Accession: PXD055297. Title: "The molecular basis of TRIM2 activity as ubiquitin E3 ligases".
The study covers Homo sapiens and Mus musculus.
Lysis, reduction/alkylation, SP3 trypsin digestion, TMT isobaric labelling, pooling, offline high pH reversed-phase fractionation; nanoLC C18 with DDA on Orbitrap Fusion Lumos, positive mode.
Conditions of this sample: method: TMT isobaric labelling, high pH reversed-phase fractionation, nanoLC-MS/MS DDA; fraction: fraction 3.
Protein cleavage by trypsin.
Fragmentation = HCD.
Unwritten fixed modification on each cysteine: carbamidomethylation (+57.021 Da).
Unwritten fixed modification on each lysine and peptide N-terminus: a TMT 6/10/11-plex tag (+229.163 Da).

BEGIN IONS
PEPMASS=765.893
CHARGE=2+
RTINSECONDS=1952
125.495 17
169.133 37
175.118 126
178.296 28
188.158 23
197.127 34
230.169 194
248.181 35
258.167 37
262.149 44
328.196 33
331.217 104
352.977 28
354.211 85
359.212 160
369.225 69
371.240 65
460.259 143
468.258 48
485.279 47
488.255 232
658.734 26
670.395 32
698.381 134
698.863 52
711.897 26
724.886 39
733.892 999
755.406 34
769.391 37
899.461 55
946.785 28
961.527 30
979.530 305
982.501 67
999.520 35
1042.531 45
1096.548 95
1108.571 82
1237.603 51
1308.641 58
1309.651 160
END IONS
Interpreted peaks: 175.118 (y1 +R), 371.240 (y3 +PV), 485.279 (y4 +N), 359.212 (b1 +E), 488.255 (b2 +E), 698.381 (b4 +PL), 755.406 (b5 +G), 899.461 (b7 +SG), 354.211 (y3-NH3), 468.258 (y4-NH3), 769.391 (y8-CH4SO), 979.530 (y10-CH4SO), 1108.571 (y11-CH4SO), 982.501 (b8-CH4SO), 331.217 (a1), 460.259 (a2), 670.395 (a4), 733.892 (prec-CH4SO²⁺), 230.169 (intact tag)
Rank 1: EEPLGSGM(ox)NPVR
Conf.: high, 99%
Chemical formula: C61[13C]4H108N17[15N]O22S
Backbone bonds with an ion: 8 of 11
Measured neutral mass: 1529.771 Da